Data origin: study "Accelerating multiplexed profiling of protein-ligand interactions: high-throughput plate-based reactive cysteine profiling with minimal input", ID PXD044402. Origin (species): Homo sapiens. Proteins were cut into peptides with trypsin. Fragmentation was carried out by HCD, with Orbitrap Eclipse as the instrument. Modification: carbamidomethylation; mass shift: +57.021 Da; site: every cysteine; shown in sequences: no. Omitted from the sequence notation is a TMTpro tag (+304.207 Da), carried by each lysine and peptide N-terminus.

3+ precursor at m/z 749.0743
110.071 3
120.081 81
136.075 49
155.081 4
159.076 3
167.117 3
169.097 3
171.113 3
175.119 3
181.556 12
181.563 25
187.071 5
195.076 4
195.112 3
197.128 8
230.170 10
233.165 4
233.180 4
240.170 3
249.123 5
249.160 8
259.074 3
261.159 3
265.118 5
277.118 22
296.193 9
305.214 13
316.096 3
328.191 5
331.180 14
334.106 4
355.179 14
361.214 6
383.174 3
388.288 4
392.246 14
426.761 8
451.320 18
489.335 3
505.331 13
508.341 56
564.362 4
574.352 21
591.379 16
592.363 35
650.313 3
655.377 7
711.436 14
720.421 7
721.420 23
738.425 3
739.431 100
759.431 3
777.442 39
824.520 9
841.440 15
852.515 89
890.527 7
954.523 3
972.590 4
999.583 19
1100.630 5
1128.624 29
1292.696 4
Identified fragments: 120.081 is imm. F, 136.075 is imm. Y, 159.076 is internal GE-CO, 171.113 is internal IG, 187.071 is internal GE, 233.165 is internal FL-CO, 249.123 is internal FE-CO, 261.159 is internal FL, 277.118 is internal FE, 296.193 is y3-CH4SO++, 305.214 is cleaved tag, 316.096 is internal GEM[+15.9949]-H2O, 328.191 is y3++, 334.106 is internal GEM[+15.9949], 392.246 is b1, 451.320 is y1, 505.331 is b2, 508.341 is y2, 564.362 is a3, 574.352 is b3-H2O, 591.379 is y3-CH4SO, 592.363 is b3, 655.377 is y3, 711.436 is a4, 720.421 is y4-CH4SO, 721.420 is b4-H2O, 739.431 is b4, 777.442 is y5-CH4SO, 824.520 is a5, 841.440 is y5, 852.515 is b5, 890.527 is y6-CH4SO, 954.523 is y6, 999.583 is b6, 1100.630 is a7, 1128.624 is b7
Proposed peptide: SLSFLFEYIGEM[+15.9949]GK - 99%
Theoretical neutral mass: 2244.1997 Da
Share of listed intensity explained: 82%
Backbone bonds with an ion: 12 of 13
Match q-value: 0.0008
From protein: Splicing factor 3B subunit 1 (SF3B1, O75533)
Protein positions: 1150-1163
Protein's organism: Homo sapiens
Observed mass: 2244.201 Da
Stretches of unproven order: G10-E11